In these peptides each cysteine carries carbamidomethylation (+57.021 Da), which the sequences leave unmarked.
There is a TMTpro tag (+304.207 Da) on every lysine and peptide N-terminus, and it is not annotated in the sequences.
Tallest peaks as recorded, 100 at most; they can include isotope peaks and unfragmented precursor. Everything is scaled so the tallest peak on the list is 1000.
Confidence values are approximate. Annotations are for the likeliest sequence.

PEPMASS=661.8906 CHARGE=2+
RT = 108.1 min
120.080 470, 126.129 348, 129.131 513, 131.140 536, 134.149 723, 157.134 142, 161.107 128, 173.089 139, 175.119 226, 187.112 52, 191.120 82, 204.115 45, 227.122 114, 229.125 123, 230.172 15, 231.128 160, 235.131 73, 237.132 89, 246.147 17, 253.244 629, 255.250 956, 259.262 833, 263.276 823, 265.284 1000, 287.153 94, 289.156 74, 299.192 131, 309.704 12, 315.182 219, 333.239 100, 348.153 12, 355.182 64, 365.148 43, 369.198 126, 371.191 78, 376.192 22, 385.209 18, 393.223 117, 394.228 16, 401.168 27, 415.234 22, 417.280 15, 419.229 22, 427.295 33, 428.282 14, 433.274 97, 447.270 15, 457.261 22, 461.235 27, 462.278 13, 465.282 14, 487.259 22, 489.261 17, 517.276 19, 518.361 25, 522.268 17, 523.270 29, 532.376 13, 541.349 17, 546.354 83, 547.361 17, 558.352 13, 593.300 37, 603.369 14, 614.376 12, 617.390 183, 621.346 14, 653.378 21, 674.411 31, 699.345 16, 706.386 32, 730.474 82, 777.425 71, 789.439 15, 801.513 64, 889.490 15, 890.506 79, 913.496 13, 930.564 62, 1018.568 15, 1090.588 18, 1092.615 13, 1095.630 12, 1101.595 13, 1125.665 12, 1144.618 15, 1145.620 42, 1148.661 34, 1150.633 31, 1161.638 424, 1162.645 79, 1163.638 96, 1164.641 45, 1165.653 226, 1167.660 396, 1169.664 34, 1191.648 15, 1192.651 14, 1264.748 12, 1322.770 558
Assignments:
ion	m/z
y1+ +R	175.119
y3+ +FA	393.223
y4+ +E	522.268
y5+ +A	593.300
y6+ +I	706.386
y7+ +A	777.425
y8+ +L	890.506
b1+ +Q	433.274
b2+ +L	546.354
b3+ +A	617.390
b4+ +I	730.474
b5+ +A	801.513
b6+ +E	930.564
b8+ +FA	1148.661
y2-NH3+	229.125
y3-NH3+	376.192
a2+	518.361
p-NH3++	653.378
p+	1322.770
immonium F	120.080
reporter	126.129
reporter	129.131
reporter	131.140
reporter	134.149
y3+ isotope	394.228
b2+ isotope	547.361
First choice: QLAIAEFAR
Confidence in the match: near certain
Mods: only the fixed ones; Elemental formula: C54[13C]7H100N14[15N]2O16; Precursor error: -0.9 ppm; Matched intensity: 36%; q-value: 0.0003; Protein: T-complex protein 1 subunit alpha (TCP1, P18279); Residues: 435-443; Organism: Cricetulus griseus; Residues the ladder does not order: F7-A8

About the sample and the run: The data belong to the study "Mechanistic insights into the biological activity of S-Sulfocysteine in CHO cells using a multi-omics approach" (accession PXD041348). This one is from Cricetulus griseus. Sample conditions: run type: fraction series; strain: CHO-K1 GS; material: cells; extract: tryptic peptides, high pH reversed-phase fraction; fraction: fraction 3. The digest was prepared with trypsin. The mass spectrometer used for acquisition was timsTOF Pro.